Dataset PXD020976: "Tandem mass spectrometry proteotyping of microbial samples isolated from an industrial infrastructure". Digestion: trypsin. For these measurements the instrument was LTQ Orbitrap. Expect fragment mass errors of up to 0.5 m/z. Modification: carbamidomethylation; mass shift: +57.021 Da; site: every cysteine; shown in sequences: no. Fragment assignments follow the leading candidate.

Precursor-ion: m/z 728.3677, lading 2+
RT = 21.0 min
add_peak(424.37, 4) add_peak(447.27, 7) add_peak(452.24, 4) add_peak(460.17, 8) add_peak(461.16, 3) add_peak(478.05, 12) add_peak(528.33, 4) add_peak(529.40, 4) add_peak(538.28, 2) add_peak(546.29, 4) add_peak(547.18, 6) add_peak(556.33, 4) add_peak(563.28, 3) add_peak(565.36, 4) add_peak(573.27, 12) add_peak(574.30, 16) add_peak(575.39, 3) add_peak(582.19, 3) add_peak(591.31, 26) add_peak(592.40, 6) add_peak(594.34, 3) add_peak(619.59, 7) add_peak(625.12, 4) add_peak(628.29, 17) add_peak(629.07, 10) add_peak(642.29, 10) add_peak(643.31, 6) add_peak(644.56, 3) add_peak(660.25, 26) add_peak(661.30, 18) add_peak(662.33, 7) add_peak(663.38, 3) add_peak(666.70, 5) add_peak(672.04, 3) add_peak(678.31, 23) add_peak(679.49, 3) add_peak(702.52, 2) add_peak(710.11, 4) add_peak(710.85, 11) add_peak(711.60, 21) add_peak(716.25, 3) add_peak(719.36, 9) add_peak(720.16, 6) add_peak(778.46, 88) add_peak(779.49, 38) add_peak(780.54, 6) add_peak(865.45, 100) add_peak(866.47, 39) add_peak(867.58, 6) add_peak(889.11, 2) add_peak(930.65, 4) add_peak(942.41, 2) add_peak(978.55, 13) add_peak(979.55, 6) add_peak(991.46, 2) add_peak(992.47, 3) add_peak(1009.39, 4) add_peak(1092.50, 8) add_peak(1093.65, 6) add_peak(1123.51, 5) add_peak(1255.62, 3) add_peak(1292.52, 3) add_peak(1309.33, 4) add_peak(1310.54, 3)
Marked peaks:
- 447.27: y3 +NWK
- 594.34: y4 +F
- 778.46: y6 +PS
- 865.45: y7 +S
- 978.55: y8 +L
- 1092.50: y9 +N
- 1255.62: y10 +Y
- 628.29: y10²⁺
- 478.05: b4
- 591.31: b5 +L
- 678.31: b6 +S
- 1123.51: b10
- 460.17: b4-H2O
- 573.27: b5-H2O
- 574.30: b5-NH3
- 660.25: b6-H2O
- 991.46: b9-H2O
- 992.47: b9-NH3
- 1292.52: b11-NH3
- 563.28: a5
- 719.36: parent-H2O²⁺
- 575.39: b5-NH3+i
- 592.40: b5+i
- 679.49: b6+i
- 779.49: y6+i
- 866.47: y7+i
- 979.55: y8+i
- 1093.65: y9+i
ID: LSYNLSPSFNWK, 99%
Elemental formula: C69H98N16O19; Calculated mass: 1454.7194 Da; Precursor mass error: +1.0 ppm; Cleavages seen: 8 of 11; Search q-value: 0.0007